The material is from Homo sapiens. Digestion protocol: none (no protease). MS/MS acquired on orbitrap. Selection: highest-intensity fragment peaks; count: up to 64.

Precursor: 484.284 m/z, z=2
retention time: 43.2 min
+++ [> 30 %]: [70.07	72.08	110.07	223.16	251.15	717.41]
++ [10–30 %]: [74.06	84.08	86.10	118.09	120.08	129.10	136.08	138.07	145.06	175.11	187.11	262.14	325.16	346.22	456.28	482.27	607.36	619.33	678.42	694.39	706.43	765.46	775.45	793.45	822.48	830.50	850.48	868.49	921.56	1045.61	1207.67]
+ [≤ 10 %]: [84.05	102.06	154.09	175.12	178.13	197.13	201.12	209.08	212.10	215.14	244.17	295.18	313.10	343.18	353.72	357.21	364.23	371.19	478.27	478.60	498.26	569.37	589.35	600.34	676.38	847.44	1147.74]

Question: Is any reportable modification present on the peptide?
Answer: The answer is no.

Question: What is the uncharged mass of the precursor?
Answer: The calculation (m/z − 1.00728) × 2 returns 966.553 Da.

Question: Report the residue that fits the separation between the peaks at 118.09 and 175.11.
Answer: Gap 57.02: glycine (G), residue mass 57.02.

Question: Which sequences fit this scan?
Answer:
1. HILKDVSGV [0.99]

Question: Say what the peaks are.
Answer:
m/z 72.08: immonium V
m/z 84.08: immonium K-NH3
m/z 86.10: immonium L/I
m/z 110.07: immonium H
m/z 118.09: y1
m/z 145.06: internal-SG
m/z 175.11: y2
m/z 187.11: internal-VS
m/z 223.16: a2
m/z 251.15: b2
m/z 262.14: y3
m/z 295.18: b5-H2O(2+)
m/z 346.22: b3-H2O
m/z 353.72: b6(2+)
m/z 357.21: internal-LKD
m/z 364.23: b3
m/z 456.28: internal-LKDV
m/z 589.35: b5-H2O
m/z 607.36: b5
m/z 706.43: b6
m/z 717.41: y7
m/z 765.46: a7
m/z 775.45: b7-H2O
m/z 793.45: b7
m/z 822.48: a8
m/z 830.50: y8
m/z 850.48: b8

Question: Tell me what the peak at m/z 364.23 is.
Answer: The peak at m/z 364.23 is the ion b3, which here means the first 3 residues (HIL), charge 1+.